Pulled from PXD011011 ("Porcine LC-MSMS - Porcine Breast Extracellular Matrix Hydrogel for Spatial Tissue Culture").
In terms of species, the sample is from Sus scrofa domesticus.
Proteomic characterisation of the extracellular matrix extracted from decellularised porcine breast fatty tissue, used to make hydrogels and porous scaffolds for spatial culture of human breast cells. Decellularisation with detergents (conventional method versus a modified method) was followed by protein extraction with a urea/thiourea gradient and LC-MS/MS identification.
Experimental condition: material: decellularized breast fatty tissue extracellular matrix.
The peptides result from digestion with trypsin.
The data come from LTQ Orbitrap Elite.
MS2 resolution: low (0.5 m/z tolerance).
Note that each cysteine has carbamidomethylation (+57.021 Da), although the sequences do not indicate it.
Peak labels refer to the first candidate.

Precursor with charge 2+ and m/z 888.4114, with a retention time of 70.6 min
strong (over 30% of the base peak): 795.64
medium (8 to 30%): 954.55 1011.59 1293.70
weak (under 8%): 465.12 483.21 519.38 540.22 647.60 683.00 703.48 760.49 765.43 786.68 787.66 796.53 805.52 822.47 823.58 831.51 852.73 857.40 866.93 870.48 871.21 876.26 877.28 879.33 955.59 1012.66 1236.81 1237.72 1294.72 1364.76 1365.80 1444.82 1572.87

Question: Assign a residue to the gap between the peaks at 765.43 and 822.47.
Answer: The gap is 57.04, which matches glycine (G), residue mass 57.02.

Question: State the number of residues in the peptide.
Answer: The peptide has 20 residues.

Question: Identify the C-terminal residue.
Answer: Lysine [K].

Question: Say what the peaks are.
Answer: 519.38 = y5; 703.48 = y7; 760.49 = y8; 857.40 = y9; 954.55 = y10; 1011.59 = y11; 1236.81 = y13; 1293.70 = y14; 647.60 = y14^2; 1364.76 = y15; 683.00 = y15^2; 795.64 = y18^2; 765.43 = b9; 822.47 = b10; 786.68 = y18-H2O^2; 805.52 = b10-NH3; 823.58 = b10 M+1; 955.59 = y10 M+1; 1012.66 = y11 M+1; 1237.72 = y13 M+1; 1294.72 = y14 M+1; 1365.80 = y15 M+1

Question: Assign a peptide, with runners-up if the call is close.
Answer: GEPGAAGPQGPPGPSGEEGK
Est. probability: 99%
Lower-ranked matches: none

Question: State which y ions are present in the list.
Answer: y5, y7, y8, y9, y10, y11, y13, y14, y15 and y18.

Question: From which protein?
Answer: Alpha2 chain of type I collagen (COL1A2, A0A1S7J1Y9), residues 361 to 380.